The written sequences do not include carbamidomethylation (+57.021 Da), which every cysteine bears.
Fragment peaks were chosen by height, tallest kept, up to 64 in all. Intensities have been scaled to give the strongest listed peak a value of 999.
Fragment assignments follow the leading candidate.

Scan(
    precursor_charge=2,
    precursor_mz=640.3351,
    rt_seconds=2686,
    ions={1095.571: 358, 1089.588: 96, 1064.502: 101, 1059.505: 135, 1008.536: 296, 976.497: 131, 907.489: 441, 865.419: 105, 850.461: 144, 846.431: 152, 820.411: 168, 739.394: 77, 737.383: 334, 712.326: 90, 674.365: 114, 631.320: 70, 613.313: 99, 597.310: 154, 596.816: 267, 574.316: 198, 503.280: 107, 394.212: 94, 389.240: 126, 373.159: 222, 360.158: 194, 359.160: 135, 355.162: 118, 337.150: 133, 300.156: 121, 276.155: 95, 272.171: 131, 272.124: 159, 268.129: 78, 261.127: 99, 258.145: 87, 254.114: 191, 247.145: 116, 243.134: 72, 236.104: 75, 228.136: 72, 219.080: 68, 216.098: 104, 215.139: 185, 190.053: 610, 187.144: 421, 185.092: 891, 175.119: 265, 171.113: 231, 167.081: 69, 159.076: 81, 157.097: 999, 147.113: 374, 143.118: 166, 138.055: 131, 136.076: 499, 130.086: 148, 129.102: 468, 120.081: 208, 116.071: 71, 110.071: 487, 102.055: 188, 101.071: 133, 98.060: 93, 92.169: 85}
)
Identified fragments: 102.055 -> imm. E, 129.102 -> y(1)-H2O, 130.086 -> y(1)-NH3, 136.076 -> imm. Y, 143.118 -> int GL-CO, 147.113 -> y(1), 157.097 -> a(2), 159.076 -> int TG, 167.081 -> b(2)-H2O, 171.113 -> int GL, 185.092 -> b(2), 215.139 -> int LE-CO, 228.136 -> int NL, 243.134 -> int LE, 254.114 -> b(3)-H2O, 258.145 -> y(2)-H2O, 272.124 -> b(3), 276.155 -> y(2), 355.162 -> b(4)-H2O, 389.240 -> y(3), 503.280 -> y(4), 574.316 -> y(5), 596.816 -> y(11)^2+, 631.320 -> parent-H2O^2+, 737.383 -> y(6), 850.461 -> y(7), 907.489 -> y(8), 1008.536 -> y(9), 1095.571 -> y(10)
Putative IDs:
#1 SPSTGLYANLEK, probability 0.99
Chemical formula: C56H90N14O20; Monoisotopic mass: 1278.6456 Da; Mass error: +7.9 ppm; Explained intensity: 57%; Backbone bonds with an ion: 11 of 11; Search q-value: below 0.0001; Protein: NAD-dependent protein deacetylase sirtuin-2 (Sirt2, Q8VDQ8); Neutral mass: 1278.656 Da

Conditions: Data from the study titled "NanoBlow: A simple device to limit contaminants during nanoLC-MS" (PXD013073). Organism(s): Mus musculus. Recorded for this sample: material: brain tryptic digest; dose: 100 ng peptide injected. Protein digestion was performed with trypsin. The mass spectrometer used was Q Exactive, with HCD as the fragmentation method.